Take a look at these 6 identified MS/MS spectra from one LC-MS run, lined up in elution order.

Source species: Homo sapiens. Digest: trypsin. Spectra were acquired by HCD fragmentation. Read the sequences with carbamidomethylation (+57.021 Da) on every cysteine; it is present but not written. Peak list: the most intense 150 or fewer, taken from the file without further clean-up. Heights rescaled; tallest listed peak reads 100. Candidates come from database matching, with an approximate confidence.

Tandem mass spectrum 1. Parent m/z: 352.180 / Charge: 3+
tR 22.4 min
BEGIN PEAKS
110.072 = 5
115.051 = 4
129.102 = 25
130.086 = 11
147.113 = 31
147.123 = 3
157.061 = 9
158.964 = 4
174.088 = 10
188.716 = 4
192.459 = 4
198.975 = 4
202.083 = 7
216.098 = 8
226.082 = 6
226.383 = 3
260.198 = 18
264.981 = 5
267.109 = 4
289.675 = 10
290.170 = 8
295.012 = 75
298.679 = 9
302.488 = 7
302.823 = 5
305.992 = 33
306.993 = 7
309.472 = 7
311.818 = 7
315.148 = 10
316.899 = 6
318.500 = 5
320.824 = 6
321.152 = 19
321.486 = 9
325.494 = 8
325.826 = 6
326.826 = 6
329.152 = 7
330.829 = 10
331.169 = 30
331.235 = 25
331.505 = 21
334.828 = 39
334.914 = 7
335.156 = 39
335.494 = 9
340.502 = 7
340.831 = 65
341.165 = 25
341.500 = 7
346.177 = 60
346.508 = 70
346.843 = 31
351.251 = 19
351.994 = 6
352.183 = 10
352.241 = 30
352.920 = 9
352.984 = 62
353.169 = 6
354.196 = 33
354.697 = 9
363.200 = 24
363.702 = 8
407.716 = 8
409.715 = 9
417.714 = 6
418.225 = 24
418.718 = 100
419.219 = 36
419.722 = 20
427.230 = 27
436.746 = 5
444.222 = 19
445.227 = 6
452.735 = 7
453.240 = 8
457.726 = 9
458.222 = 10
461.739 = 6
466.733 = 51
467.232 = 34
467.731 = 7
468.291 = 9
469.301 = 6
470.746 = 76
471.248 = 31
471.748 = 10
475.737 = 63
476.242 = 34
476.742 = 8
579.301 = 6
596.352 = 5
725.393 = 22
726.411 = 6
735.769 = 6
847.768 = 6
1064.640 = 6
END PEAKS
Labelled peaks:
147.11,y1+ +K
260.20,y2+ +L
331.24,y3+ +A
468.29,y4+ +H
596.35,y5+ +Q
298.68,y5++
725.39,y6+ +E
363.20,y6++
427.23,y7++ +Q
470.75,y8++ +S
202.08,b2+ +NS
129.10,y1-H2O+
130.09,y1-NH3+
354.20,y6-H2O++
418.23,y7-H2O++
418.72,y7-NH3++
461.74,y8-H2O++
174.09,a2+
346.18,precursor-H2O+++
346.51,precursor-NH3+++
352.18,precursor+++
216.10,int SQ
110.07,Imm-H
346.84,precursor-NH3+++ M+1
354.70,y6-H2O++ M+1
363.70,y6++ M+1
419.22,y7-NH3++ M+1
419.72,y7-NH3++ M+2
471.25,y8++ M+1
471.75,y8++ M+2
Peptide: NSQEQHALK (0.99)

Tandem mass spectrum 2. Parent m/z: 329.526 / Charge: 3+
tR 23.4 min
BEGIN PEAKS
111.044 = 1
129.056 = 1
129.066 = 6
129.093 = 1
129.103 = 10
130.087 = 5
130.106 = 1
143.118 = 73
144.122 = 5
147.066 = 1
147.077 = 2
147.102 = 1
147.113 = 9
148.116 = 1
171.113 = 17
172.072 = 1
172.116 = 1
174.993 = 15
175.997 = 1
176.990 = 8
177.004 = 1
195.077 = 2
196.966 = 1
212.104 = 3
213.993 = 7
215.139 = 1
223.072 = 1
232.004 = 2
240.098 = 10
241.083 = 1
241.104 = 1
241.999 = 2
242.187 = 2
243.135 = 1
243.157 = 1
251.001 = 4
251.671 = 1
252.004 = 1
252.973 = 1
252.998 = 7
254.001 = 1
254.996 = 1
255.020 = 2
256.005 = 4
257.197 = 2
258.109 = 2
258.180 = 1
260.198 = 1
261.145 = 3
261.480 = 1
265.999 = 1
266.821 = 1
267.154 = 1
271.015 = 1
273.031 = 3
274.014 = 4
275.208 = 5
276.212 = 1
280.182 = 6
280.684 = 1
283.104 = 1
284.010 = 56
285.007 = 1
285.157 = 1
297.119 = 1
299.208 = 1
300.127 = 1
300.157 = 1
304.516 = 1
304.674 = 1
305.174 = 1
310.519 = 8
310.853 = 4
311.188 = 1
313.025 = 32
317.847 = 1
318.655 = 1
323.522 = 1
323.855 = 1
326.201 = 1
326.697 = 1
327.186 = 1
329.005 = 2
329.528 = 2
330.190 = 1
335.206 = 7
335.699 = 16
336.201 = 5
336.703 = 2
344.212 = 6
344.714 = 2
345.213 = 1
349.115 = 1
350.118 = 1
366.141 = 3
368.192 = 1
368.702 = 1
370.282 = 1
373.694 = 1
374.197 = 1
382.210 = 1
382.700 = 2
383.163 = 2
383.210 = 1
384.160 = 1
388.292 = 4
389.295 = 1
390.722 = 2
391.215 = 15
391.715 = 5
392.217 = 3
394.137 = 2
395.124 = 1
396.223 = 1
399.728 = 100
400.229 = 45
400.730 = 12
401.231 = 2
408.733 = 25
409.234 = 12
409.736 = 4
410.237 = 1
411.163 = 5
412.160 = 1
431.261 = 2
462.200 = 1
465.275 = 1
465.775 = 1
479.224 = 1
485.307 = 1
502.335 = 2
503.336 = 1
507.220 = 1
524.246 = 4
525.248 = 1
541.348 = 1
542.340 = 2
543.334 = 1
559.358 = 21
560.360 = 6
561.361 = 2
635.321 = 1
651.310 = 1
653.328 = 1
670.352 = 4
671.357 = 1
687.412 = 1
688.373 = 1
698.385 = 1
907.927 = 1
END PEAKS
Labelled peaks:
147.11,y1+ +K
275.21,y2+ +K
388.29,y3+ +L
502.34,y4+ +N
251.67,y4++
559.36,y5+ +G
280.18,y5++
687.41,y6+ +Q
344.21,y6++
408.73,y7++ +E
465.28,y8++ +L
310.52,y8+++
171.11,b2+ +GL
300.16,b3+ +E
129.10,y1-H2O+
130.09,y1-NH3+
257.20,y2-H2O+
258.18,y2-NH3+
370.28,y3-H2O+
485.31,y4-NH3+
243.16,y4-NH3++
335.70,y6-NH3++
399.73,y7-H2O++
143.12,a2+
323.52,precursor-H2O+++
329.53,precursor+++
172.07,int GN
215.14,int LE-CO
240.10,int EQ-H2O
242.19,int LK
243.14,int LE
258.11,int EQ
285.16,int GNL
130.11,y1-H2O+ M+1
144.12,a2+ M+1
148.12,y1+ M+1
172.12,b2+ M+1
241.10,int EQ-H2O M+1
276.21,y2+ M+1
280.68,y5++ M+1
310.85,y8+++ M+1
311.19,y8+++ M+2
323.86,precursor-H2O+++ M+1
336.20,y6-NH3++ M+1
336.70,y6-NH3++ M+2
344.71,y6++ M+1
345.21,y6++ M+2
389.30,y3+ M+1
400.23,y7-H2O++ M+1
400.73,y7-H2O++ M+2
401.23,y7-H2O++ M+3
409.23,y7++ M+1
409.74,y7++ M+2
410.24,y7++ M+3
465.78,y8++ M+1
503.34,y4+ M+1
560.36,y5+ M+1
561.36,y5+ M+2
Peptide: GLEQGNLKK (0.99)

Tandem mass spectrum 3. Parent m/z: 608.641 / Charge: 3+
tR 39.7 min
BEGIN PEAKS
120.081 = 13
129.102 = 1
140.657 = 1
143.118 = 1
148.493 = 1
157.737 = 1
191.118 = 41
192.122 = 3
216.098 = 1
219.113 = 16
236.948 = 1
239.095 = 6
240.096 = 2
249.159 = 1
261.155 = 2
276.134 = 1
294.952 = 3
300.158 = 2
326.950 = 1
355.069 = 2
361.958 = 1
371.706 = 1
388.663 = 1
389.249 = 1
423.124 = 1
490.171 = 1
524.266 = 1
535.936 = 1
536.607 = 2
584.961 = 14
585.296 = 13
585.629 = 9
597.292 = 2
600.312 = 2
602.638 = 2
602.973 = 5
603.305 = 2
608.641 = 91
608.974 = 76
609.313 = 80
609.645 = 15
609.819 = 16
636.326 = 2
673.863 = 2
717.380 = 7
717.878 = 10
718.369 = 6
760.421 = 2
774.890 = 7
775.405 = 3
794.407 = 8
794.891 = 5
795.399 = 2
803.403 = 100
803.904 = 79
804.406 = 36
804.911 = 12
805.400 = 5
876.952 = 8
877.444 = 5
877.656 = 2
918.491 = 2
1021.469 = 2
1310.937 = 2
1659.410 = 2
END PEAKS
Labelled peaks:
261.16,y2+ +NK
389.25,y3+ +K
760.42,y6+ +EEL
673.86,y11++
717.38,y12++ +S
774.89,y13++ +N[Deamidated]
803.40,y14++ +G
535.94,y14+++
584.96,y15+++ +F
219.11,b2+ +AF
276.13,b3+ +G
129.10,y1-H2O+
371.71,y6-H2O++
794.41,y14-H2O++
794.89,y14-NH3++
191.12,a2+
602.64,precursor-H2O+++
608.64,precursor+++
120.08,Imm-F
192.12,a2+ M+1
585.30,y15+++ M+1
585.63,y15+++ M+2
608.97,precursor+++ M+1
609.31,precursor+++ M+2
609.65,precursor+++ M+3
717.88,y12++ M+1
795.40,y14-NH3++ M+1
803.90,y14++ M+1
804.41,y14++ M+2
804.91,y14++ M+3
Peptide: AFGN[Deamidated]STEKLDEELKNK (0.99)

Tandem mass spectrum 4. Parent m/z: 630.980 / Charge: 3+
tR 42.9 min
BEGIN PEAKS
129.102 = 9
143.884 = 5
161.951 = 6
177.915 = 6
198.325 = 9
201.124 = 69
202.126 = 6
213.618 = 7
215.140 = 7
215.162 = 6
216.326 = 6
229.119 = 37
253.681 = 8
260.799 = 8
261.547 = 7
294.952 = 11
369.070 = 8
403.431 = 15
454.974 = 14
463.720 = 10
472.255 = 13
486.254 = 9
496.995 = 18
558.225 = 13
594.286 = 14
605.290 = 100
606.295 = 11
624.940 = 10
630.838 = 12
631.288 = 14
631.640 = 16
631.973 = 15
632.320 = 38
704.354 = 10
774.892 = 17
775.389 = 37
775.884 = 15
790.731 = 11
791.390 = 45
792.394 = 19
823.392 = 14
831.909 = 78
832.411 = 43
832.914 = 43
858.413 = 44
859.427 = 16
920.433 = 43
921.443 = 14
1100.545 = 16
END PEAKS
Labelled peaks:
605.29,y5+
704.35,y6+ +V
791.39,y7+ +S
920.43,y8+ +E
774.89,y14++
831.91,y15++ +N
229.12,b2+ +DL
858.41,b8+
486.25,b9++ +I
1100.55,b10+ +E
594.29,b11++ +S
129.10,y1-H2O+
823.39,y15-NH3++
201.12,a2+
202.13,a2+ M+1
606.30,y5+ M+1
792.39,y7+ M+1
832.41,y15++ M+1
832.91,y15++ M+2
921.44,y8+ M+1
Peptide: DLNGQAKMIESVTDNQK (0.90)

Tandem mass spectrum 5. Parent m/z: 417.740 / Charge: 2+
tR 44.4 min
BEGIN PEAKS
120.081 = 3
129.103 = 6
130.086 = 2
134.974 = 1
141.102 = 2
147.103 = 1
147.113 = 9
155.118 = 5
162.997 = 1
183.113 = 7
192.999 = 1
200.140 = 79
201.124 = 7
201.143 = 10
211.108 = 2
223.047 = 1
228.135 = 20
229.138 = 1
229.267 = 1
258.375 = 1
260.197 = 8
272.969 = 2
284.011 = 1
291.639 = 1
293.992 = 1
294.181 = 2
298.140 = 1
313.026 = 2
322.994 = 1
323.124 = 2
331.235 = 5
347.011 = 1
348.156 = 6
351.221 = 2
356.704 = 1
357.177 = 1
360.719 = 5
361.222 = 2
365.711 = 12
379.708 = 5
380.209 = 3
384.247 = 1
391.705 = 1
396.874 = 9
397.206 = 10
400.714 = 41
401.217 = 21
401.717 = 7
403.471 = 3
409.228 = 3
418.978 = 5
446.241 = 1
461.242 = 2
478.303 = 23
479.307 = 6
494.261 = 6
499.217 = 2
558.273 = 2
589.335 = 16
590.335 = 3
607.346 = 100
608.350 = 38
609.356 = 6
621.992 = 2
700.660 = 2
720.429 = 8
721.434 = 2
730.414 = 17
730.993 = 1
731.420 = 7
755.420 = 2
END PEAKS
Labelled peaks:
147.11,y1+ +K
260.20,y2+ +L
331.24,y3+ +A
478.30,y4+ +F
607.35,y5+ +E
720.43,y6+ +I
360.72,y6++
228.14,b2+ +NI
357.18,b3+ +E
129.10,y1-H2O+
130.09,y1-NH3+
589.34,y5-H2O+
211.11,b2-NH3+
200.14,a2+
409.23,precursor-NH3++
348.16,int EFA
461.24,int IEFA
120.08,Imm-F
201.14,a2+ M+1
229.14,b2+ M+1
361.22,y6++ M+1
479.31,y4+ M+1
590.34,y5-H2O+ M+1
608.35,y5+ M+1
609.36,y5+ M+2
721.43,y6+ M+1
Peptide: NIEFALK (0.99)

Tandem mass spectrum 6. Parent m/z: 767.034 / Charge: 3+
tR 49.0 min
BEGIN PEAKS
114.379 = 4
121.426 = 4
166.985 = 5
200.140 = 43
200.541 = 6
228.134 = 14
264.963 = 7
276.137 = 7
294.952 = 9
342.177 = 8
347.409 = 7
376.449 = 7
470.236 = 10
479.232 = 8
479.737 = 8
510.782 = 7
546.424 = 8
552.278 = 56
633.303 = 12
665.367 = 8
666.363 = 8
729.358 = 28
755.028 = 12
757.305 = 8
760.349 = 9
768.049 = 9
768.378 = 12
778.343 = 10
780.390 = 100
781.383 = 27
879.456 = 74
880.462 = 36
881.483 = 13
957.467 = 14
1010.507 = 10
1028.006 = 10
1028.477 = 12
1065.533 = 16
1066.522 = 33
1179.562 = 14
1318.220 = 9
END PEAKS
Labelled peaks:
552.28,y5+
665.37,y6+ +I
780.39,y7+ +D
879.46,y8+ +V
1065.53,y10+ +GE
1179.56,y11+ +N
228.13,b2+ +NL
342.18,b3+ +N
470.24,b5+ +GA
633.30,b6+ +Y
729.36,b7-NH3+
200.14,a2+
880.46,y8+ M+1
Peptide: NLNGAYLTEGSNGEVDISNGFK (0.90)